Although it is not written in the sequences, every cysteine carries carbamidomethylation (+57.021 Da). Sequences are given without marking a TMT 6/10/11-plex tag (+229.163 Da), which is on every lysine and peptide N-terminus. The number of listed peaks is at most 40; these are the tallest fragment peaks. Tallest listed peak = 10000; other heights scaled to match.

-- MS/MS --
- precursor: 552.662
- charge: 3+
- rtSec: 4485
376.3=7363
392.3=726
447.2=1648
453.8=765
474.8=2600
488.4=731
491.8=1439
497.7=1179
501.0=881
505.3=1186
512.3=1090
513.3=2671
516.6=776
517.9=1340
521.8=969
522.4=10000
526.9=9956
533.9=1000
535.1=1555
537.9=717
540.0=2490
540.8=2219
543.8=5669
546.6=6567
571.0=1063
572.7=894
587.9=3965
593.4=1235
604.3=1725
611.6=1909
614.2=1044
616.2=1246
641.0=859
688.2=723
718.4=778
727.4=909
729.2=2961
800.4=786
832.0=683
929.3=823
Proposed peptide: DLETLQLTHK (confidence 0.99)
PTMs: only the fixed ones | Formula: C68[13C]8H128N16[15N]2O22 | Protein: Protein Daple (Ccdc88c, Q6VGS5) | Residues: 799-808 | Taxon: Mus musculus | Neutral mass: 1654.964 Da | Residues whose order the peaks leave open: D1-E3, L5-Q6
Fragment ions:
m/z 376.3: y1+
m/z 513.3: y2+
m/z 614.2: y3+
m/z 727.4: y4+
m/z 535.1: y7++
m/z 688.2: b4+
m/z 929.3: b6+
m/z 521.8: b7++
m/z 572.7: b8++
m/z 641.0: b9++
m/z 392.3: b5-H2O++
m/z 546.6: precursor-H2O+++

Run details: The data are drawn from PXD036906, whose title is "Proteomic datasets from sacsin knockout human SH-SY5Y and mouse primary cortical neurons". organism=Mus musculus. The peptides come from proteins digested with trypsin. Precursors were fragmented using CID. Fragment masses are of low resolution, good to about 0.5 m/z.